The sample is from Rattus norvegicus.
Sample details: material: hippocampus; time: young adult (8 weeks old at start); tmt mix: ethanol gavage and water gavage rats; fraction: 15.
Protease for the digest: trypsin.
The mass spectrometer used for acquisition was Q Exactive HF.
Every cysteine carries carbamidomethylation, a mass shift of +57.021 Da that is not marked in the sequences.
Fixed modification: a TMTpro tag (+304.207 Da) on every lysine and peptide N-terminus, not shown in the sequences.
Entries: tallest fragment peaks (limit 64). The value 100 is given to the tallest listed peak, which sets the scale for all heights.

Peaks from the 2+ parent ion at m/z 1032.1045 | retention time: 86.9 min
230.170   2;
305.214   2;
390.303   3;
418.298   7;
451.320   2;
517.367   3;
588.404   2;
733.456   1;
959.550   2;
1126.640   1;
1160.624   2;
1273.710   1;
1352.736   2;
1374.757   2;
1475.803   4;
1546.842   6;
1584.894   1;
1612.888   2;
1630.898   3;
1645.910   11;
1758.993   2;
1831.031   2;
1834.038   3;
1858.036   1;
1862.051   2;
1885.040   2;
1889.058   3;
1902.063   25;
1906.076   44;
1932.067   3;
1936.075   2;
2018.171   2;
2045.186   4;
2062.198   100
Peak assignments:
451.320 → y1 +K
959.550 → y5
1160.624 → y7 +SN
1273.710 → y8 +L
1374.757 → y9 +T
1475.803 → y10 +T
1546.842 → y11 +A
1645.910 → y12 +V
418.298 → b1 +I
517.367 → b2 +V
588.404 → b3 +A
1352.736 → b10
1612.888 → b12 +LF
390.303 → a1
1584.894 → a12
305.214 → whole tag
Rank 1: IVATTLSNPELFK + a sodium ion in place of a proton (+21.982 Da) (site open) (90%)
Observed mass: 2062.194 Da